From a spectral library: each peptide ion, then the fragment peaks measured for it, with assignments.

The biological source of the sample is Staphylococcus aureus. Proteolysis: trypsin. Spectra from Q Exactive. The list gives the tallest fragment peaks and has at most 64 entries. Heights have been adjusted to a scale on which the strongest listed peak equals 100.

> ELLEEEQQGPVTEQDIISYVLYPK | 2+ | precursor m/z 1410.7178
122.528 / 9, 132.388 / 10, 133.729 / 9, 188.259 / 12, 214.618 / 12
217.378 / 14, 219.390 / 12, 226.155 / 19 (y2-H2O), 236.367 / 14, 243.133 / 54 (b2)
244.165 / 100 (y2), 258.109 / 14 (EQ internal), 262.387 / 12, 275.233 / 13, 291.652 / 14
311.692 / 13, 352.137 / 14, 369.139 / 20, 372.175 / 32 (LEE internal), 388.135 / 31 (EEE internal)
407.229 / 90 (y3), 435.323 / 15, 467.247 / 17 (b4-H2O), 483.208 / 14, 485.259 / 19 (b4)
501.218 / 20 (LEEE internal), 520.311 / 43 (y4), 549.639 / 18, 596.290 / 29 (b5-H2O), 616.216 / 20
619.380 / 32 (y5), 725.333 / 18 (b6-H2O), 743.345 / 24 (b6), 782.442 / 28 (y6), 869.473 / 54 (y7)
871.400 / 28 (b7), 974.808 / 17, 981.453 / 19 (b8-H2O), 982.557 / 35 (y8), 999.463 / 70 (b8)
1056.482 / 32 (b9), 1467.765 / 32 (y12), 1568.822 / 50 (y13), 1764.945 / 50 (y15), 1766.922 / 25
1782.755 / 20, 1821.953 / 85 (y16), 1880.163 / 23, 2189.286 / 20, 2576.664 / 22
2614.900 / 22, 2649.729 / 21
Reliability: confident

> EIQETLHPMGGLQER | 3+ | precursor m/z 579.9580
120.081 / 5, 129.065 / 3, 173.092 / 1, 175.118 / 2 (y1), 197.128 / 15
201.086 / 2, 201.105 / 1, 215.139 / 15 (a2), 223.155 / 1 (LH-CO internal), 225.123 / 4 (b2-H2O)
240.097 / 1 (QE-H2O internal), 242.149 / 1 (IQ internal), 249.159 / 1, 251.149 / 3 (LH internal), 258.108 / 3 (QE internal)
261.155 / 2, 277.117 / 2, 277.154 / 2, 352.197 / 5 (TLH internal), 359.155 / 2 (QET internal)
432.220 / 2 (y3), 435.234 / 3, 441.742 / 2, 453.246 / 3, 462.238 / 2
472.238 / 1 (IQET internal), 481.240 / 4 (ETLH internal), 487.240 / 1, 519.251 / 1, 532.271 / 1
533.274 / 3, 563.292 / 2, 564.276 / 6, 569.296 / 2 (y10^2), 573.277 / 1
591.287 / 2, 592.270 / 6, 602.325 / 2 (y5), 609.296 / 2, 632.333 / 4
659.345 / 13 (y6), 679.340 / 3, 730.359 / 2, 739.363 / 7 (y13-H2O^2), 769.393 / 2
769.396 / 4, 790.385 / 9 (y7), 809.387 / 2, 846.451 / 1, 882.478 / 3
887.439 / 100 (y8), 956.466 / 2, 957.459 / 3, 1006.486 / 7 (y9-H2O), 1024.498 / 15 (y9)
1137.578 / 1 (y10), 1158.625 / 4, 1238.630 / 9 (y11), 1349.658 / 8 (y12-H2O), 1367.670 / 11 (y12)
1460.697 / 5, 1477.716 / 6 (y13-H2O), 1478.705 / 23 (y13-NH3), 1495.729 / 9 (y13)
Reliability: confident

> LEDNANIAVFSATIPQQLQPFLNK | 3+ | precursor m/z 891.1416
120.081 / 5 (imm. F), 185.164 / 9, 213.159 / 7, 215.139 / 4 (a2), 226.118 / 6 (PQ internal)
228.134 / 2 (NI internal), 235.107 / 2 (FS internal), 242.113 / 7, 244.165 / 10, 245.128 / 3 (PF internal)
261.155 / 8 (y2), 300.155 / 6, 354.176 / 11 (PQQ internal), 374.240 / 4 (y3), 385.244 / 3
389.181 / 9, 399.223 / 3, 421.206 / 4, 467.260 / 7 (IPQQ internal), 484.287 / 3
521.306 / 3 (y4), 559.287 / 3, 578.292 / 4, 595.319 / 13 (PQQLQ internal), 618.360 / 45 (y5)
640.257 / 4 (b6-NH3), 656.318 / 2, 657.279 / 5 (b6), 672.369 / 3, 708.334 / 10
728.410 / 4, 746.418 / 4 (y6), 752.304 / 3, 753.341 / 8 (b7-NH3), 770.363 / 7 (b7)
824.376 / 4 (b8-NH3), 841.406 / 6 (b8), 859.504 / 7 (y7), 864.424 / 15, 899.374 / 3
906.425 / 2, 923.446 / 10 (b9-NH3), 925.531 / 3, 940.472 / 17 (b9), 952.521 / 4
970.539 / 4 (y8-NH3), 987.563 / 6 (y8), 995.463 / 10, 1028.416 / 2, 1066.563 / 3
1070.512 / 3 (b10-NH3), 1087.537 / 3 (b10), 1087.554 / 6, 1142.532 / 15, 1195.644 / 4 (y10-NH3)
1195.654 / 6, 1212.672 / 100 (y10), 1229.596 / 3, 1271.573 / 17, 1311.618 / 3
1328.648 / 9 (b13-H2O), 1384.657 / 2, 1441.680 / 9, 1570.719 / 5
Reliability: confident

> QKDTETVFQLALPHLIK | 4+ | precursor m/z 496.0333
120.081 / 57 (b2-H2O^2), 122.081 / 24, 129.102 / 5 (y1-H2O), 130.086 / 4 (y1-NH3), 147.112 / 7 (y1)
157.133 / 7 (LA-CO internal), 165.102 / 19, 173.128 / 8 (TV-CO internal), 185.128 / 8 (LA internal), 196.144 / 4
201.123 / 5 (TV internal), 214.154 / 5 (QL-CO internal), 219.149 / 5, 235.118 / 27 (PH internal), 242.081 / 5
242.150 / 4 (QL internal), 251.150 / 6 (HL internal), 259.107 / 8, 260.196 / 7 (y2), 276.134 / 38 (FQ internal)
348.202 / 15 (LPH internal), 360.740 / 5 (y6^2), 364.235 / 5 (HLI internal), 373.281 / 11 (y3), 378.697 / 4
381.670 / 4, 388.237 / 4, 392.228 / 4, 409.243 / 4, 417.207 / 5
419.240 / 4 (ALPH internal), 438.198 / 5, 447.171 / 3 (DTET internal), 456.208 / 6 (b4-NH3), 460.256 / 4 (FQLA internal)
461.287 / 16 (LPHL internal), 475.238 / 3 (b8^2), 510.339 / 9 (y4), 532.324 / 9, 561.306 / 4
584.268 / 5 (b5-H2O), 590.866 / 4, 607.392 / 100 (y5), 638.317 / 4, 642.372 / 4
645.405 / 10, 656.324 / 4, 667.304 / 5, 668.286 / 12, 685.314 / 31 (b6-H2O)
703.325 / 10 (b6), 720.477 / 21 (y6), 731.411 / 4, 755.455 / 4, 758.492 / 4
784.384 / 14 (b7-H2O), 791.513 / 36 (y7), 802.397 / 11 (b7), 904.596 / 49 (y8), 1014.645 / 16
1015.627 / 8 (y9-NH3), 1144.687 / 6, 1179.727 / 4 (y10), 1485.697 / 6
Reliability: confident

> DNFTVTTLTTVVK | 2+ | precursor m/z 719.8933
120.081 / 20 (imm. F), 129.102 / 6 (y1-H2O), 136.075 / 6, 147.112 / 9 (y1), 185.055 / 10
187.144 / 12 (TL-CO internal), 195.040 / 5, 201.123 / 5 (TV internal), 202.082 / 6 (a2), 212.066 / 7 (b2-H2O)
215.139 / 4 (TL internal), 221.128 / 4 (FT-CO internal), 230.077 / 72 (b2), 249.123 / 5 (FT internal), 284.160 / 6
298.176 / 5 (TTL-H2O internal), 316.186 / 4 (TTL internal), 332.123 / 7, 345.249 / 7 (y3), 349.150 / 4 (a3)
359.133 / 5 (b3-H2O), 377.145 / 13 (b3), 425.144 / 6, 433.172 / 7, 442.172 / 6
443.155 / 22, 446.296 / 5 (y4), 460.182 / 35 (b4-H2O), 478.192 / 8 (b4), 480.280 / 4
498.292 / 4, 500.273 / 5, 514.229 / 6, 516.299 / 4, 542.222 / 4
547.344 / 17 (y5), 559.249 / 12 (b5-H2O), 581.328 / 13, 596.352 / 5 (y11-H2O^2), 599.338 / 7
617.349 / 4, 637.208 / 4, 645.412 / 5, 660.427 / 15 (y6), 680.394 / 5
698.404 / 8, 700.378 / 4, 761.474 / 26 (y7), 837.461 / 5, 844.506 / 4 (y8-H2O)
844.788 / 4, 862.438 / 6, 862.522 / 100 (y8), 876.354 / 6, 908.535 / 4
943.583 / 4 (y9-H2O), 961.592 / 52 (y9), 1044.622 / 6 (y10-H2O), 1062.637 / 53 (y10), 1094.610 / 8
1209.711 / 14 (y11), 1222.649 / 5, 1223.649 / 16, 1259.236 / 4
Reliability: confident